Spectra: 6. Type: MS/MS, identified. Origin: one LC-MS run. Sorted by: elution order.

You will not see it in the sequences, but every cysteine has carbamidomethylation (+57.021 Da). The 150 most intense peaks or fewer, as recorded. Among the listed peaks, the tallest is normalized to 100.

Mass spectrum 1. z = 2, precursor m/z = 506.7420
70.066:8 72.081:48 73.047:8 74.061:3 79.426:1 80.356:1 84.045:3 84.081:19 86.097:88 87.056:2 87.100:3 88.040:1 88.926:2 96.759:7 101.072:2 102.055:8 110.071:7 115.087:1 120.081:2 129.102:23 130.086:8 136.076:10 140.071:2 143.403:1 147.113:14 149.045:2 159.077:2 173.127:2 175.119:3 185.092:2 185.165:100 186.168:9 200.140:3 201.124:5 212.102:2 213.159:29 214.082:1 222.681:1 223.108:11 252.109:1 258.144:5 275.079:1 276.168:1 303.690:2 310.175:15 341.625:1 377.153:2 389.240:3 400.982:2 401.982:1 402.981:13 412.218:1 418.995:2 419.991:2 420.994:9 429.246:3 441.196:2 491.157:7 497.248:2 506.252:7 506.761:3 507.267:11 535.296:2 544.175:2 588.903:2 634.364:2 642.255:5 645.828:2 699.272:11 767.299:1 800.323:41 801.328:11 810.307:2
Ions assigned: y1 +K = 147.11 | y2 +Y = 310.18 | y5 +GCD = 642.26 | y6 +G = 699.27 | y7 +T = 800.32 | b2 +LV = 213.16 | y1-H2O = 129.10 | y1-NH3 = 130.09 | y6-NH3++ = 341.63 | y8-H2O++ = 441.20 | a2 = 185.17 | internal TG = 159.08 | internal VT-CO = 173.13 | internal VT = 201.12 | internal VTG = 258.14 | internal GGC = 275.08 | Imm-V = 72.08 | Imm-T = 74.06 | Imm-K-NH3 = 84.08 | Imm-L/I = 86.10 | Imm-D = 88.04 | Imm-Y = 136.08 | Imm-L/I isotope = 87.10 | a2 isotope = 186.17 | y7 isotope = 801.33
Proposed peptides: {"LVTGGCDYK": "99%"}
Calculated monoisotopic mass: 1011.4695 Da | Cleavages seen: 5 of 8

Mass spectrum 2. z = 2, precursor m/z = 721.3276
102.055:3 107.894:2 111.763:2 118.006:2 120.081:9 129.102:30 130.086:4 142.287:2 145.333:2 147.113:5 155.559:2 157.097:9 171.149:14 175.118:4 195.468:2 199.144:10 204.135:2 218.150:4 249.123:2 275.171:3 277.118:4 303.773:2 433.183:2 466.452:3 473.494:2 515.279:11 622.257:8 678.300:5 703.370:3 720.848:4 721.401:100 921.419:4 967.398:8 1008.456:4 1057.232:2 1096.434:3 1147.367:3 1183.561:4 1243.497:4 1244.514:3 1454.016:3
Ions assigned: y1 +K = 147.11 | y8 = 967.40 | y9 +E = 1096.43 | y10 +F = 1243.50 | y10++ = 622.26 | b2 +VV = 199.14 | y1-H2O = 129.10 | y1-NH3 = 130.09 | a2 = 171.15 | Imm-E = 102.06 | Imm-F = 120.08
Proposed peptides: {"VVFEEMDDDKSK": "90%"}
Calculated monoisotopic mass: 1440.6443 Da | Cleavages seen: 4 of 11

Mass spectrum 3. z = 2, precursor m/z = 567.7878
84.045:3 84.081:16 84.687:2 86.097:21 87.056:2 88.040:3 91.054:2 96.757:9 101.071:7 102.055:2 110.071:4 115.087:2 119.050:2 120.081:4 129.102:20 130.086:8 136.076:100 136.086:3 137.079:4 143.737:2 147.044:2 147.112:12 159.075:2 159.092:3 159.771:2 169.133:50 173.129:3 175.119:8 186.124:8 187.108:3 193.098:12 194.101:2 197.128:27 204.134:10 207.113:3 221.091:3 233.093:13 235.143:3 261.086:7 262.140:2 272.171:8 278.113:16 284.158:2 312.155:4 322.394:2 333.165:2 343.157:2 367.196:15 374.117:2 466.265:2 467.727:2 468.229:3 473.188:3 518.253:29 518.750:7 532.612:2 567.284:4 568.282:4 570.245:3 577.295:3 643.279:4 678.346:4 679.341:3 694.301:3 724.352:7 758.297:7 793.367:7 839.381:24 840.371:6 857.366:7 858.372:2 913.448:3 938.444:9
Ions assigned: y1 +K = 147.11 | y2 +G = 204.13 | y3 +Y = 367.20 | y4 +V = 466.27 | y6 +EE = 724.35 | y7 +D = 839.38 | y8 +V = 938.44 | y9++ +P = 518.25 | b2 +VP = 197.13 | y1-H2O = 129.10 | y1-NH3 = 130.09 | y2-H2O = 186.12 | y2-NH3 = 187.11 | y5-H2O = 577.30 | a2 = 169.13 | internal YG-CO = 193.10 | internal YG = 221.09 | internal PVD = 312.16 | internal DEE = 374.12 | internal VDEE = 473.19 | Imm-E-H2O = 84.05 | Imm-K-NH3 = 84.08 | Imm-D = 88.04 | Imm-E = 102.06 | Imm-Y = 136.08 | Imm-Y isotope = 137.08 | internal YG-CO isotope = 194.10 | y9++ isotope = 518.75
Proposed peptides: {"VPVDEEVYGK": "99%"}
Calculated monoisotopic mass: 1133.5605 Da | Cleavages seen: 8 of 9

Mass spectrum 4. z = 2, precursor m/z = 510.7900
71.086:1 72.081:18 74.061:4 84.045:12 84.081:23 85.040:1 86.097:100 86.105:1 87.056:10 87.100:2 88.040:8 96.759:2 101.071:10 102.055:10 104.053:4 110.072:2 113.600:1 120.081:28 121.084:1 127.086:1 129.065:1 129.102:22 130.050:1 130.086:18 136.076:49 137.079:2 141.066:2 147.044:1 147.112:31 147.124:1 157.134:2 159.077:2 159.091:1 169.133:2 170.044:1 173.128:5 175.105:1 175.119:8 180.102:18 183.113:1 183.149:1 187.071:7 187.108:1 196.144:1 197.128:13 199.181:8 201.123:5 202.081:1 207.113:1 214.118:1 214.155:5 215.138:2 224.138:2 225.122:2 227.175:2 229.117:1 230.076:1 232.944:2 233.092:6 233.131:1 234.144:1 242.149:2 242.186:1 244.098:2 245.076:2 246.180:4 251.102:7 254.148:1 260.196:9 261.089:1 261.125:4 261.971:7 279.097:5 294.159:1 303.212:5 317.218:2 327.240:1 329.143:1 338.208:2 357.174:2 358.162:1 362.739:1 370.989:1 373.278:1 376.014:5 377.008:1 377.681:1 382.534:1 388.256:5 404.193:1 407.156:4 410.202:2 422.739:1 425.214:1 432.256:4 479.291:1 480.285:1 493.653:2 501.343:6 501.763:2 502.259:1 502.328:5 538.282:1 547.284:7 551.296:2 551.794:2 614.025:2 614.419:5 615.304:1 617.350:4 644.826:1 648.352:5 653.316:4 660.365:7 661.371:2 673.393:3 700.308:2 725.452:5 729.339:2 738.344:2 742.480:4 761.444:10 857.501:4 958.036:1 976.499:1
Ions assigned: y1 +K = 147.11 | y2 +V = 246.18 | y3 +A = 317.22 | y4 +A = 388.26 | y5 +L = 501.34 | y6 +L = 614.42 | y7 +Q = 742.48 | y8 +D = 857.50 | b2 +YD = 279.10 | b3 +Q = 407.16 | y1-H2O = 129.10 | y1-NH3 = 130.09 | y7-NH3 = 725.45 | b2-H2O = 261.09 | a2 = 251.10 | internal LL-CO = 199.18 | internal QL-CO = 214.16 | internal LL = 227.18 | internal QL = 242.15 | internal DQL = 357.17 | Imm-V = 72.08 | Imm-Q-NH3 = 84.05 | Imm-K-NH3 = 84.08 | Imm-L/I = 86.10 | Imm-D = 88.04 | Imm-Q = 101.07 | Imm-Y = 136.08 | Imm-L/I isotope = 87.10 | Imm-Y isotope = 137.08
Proposed peptides: {"YDQLLAAVK": "99%"}
Calculated monoisotopic mass: 1019.5651 Da | Cleavages seen: 8 of 8

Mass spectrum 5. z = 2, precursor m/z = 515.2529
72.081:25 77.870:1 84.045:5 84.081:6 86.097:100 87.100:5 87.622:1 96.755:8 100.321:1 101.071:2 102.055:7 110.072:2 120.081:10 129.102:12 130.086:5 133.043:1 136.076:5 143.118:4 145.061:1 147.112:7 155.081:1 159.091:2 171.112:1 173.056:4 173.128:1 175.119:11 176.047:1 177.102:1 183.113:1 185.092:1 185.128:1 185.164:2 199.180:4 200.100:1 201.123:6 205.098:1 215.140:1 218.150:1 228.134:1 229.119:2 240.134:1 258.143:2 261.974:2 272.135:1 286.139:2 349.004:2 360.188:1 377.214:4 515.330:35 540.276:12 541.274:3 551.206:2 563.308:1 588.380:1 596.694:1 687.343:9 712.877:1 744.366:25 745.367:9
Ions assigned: y1 +R = 175.12 | y3 +TT = 377.21 | y4 +Y = 540.28 | y5 +F = 687.34 | y6 +G = 744.37 | b2 +DG = 173.06 | b3 +L = 286.14 | y3-NH3 = 360.19 | a2 = 145.06 | a3 = 258.14 | internal GL-CO = 143.12 | internal GL = 171.11 | internal GF-CO = 177.10 | internal GF = 205.10 | internal GLG = 228.13 | Imm-L/I = 86.10 | Imm-F = 120.08 | Imm-Y = 136.08 | Imm-L/I isotope = 87.10 | y6 isotope = 745.37
Proposed peptides: {"DGLGFYTTR": "99%"}
Calculated monoisotopic mass: 1028.4927 Da | Cleavages seen: 6 of 8

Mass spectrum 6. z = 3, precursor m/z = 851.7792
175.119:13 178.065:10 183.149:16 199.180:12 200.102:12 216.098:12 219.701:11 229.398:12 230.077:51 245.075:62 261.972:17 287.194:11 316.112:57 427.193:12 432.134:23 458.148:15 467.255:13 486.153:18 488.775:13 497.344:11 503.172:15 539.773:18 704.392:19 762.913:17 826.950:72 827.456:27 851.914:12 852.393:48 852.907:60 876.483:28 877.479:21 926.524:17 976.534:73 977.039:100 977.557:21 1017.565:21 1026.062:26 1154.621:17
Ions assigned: y7 = 704.39 | y10 +EAI = 1017.57 | y11 +H = 1154.62 | y15++ = 762.91 | y17++ +GA = 826.95 | y18++ +V = 876.48 | y20++ +TV = 976.53 | y21++ +V = 1026.06 | b4 = 432.13 | b5 +A = 503.17 | b5-NH3 = 486.15 | y17++ isotope = 827.46 | y20++ isotope = 977.04
Proposed peptides: {"SDNDAVTVVGAGVTLHEAISAANTLK": "90%"}
Calculated monoisotopic mass: 2552.3082 Da | Cleavages seen: 9 of 25

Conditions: Species sampled: Trichoplax sp. H2. The sample: material: whole animals. Protease used: trypsin. Fragmentation: HCD; instrument: Q Exactive.